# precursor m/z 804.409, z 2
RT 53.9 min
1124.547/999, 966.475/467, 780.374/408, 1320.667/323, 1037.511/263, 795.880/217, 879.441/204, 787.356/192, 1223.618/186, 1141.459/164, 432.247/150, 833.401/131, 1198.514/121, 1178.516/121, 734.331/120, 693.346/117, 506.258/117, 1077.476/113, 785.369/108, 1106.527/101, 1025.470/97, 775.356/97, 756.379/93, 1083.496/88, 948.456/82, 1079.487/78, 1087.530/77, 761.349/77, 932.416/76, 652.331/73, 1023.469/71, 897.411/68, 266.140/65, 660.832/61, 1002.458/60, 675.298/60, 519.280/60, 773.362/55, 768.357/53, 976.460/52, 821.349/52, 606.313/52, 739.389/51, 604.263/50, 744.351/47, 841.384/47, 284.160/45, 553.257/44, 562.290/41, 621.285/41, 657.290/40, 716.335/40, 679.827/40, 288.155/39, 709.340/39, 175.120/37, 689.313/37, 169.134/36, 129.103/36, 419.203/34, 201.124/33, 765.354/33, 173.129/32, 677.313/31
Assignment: SLSPVSASVSSSSPTSK (firm, 99%)
Modifications: none; Calculated monoisotopic mass: 1606.8050 Da; Explained intensity: 53%; Bonds covered: 12 of 16; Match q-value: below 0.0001; Observed mass: 1606.803 Da
Assigned peaks: 129.103 (y1-H2O) | 173.129 (a2) | 201.124 (b2) | 284.160 (internal SPV) | 288.155 (b3) | 432.247 (y4) | 519.280 (y5) | 606.313 (y6) | 652.331 (y14-NH3++) | 660.832 (y14++) | 693.346 (y7) | 780.374 (y8) | 879.441 (y9) | 948.456 (y10-H2O) | 966.475 (y10) | 1037.511 (y11) | 1106.527 (y12-H2O) | 1124.547 (y12) | 1223.618 (y13) | 1320.667 (y14)

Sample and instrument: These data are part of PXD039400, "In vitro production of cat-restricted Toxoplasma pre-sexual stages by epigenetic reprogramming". Organisms in this study: Homo sapiens and Toxoplasma gondii RH. Experimental condition: strain: RH AP2XII-1 mAID / AP2XI-2 mAID; material: infected human foreskin fibroblast cells; genotype: AP2XII-1 and AP2XI-2 conditional double knockdown (auxin-inducible degron); treatment: indole-3-acetic acid (AP2 depletion); time: 48 h; medium: DMEM with 10% fetal bovine serum. Cleaved with trypsin. The measurements were made on Q Exactive HF.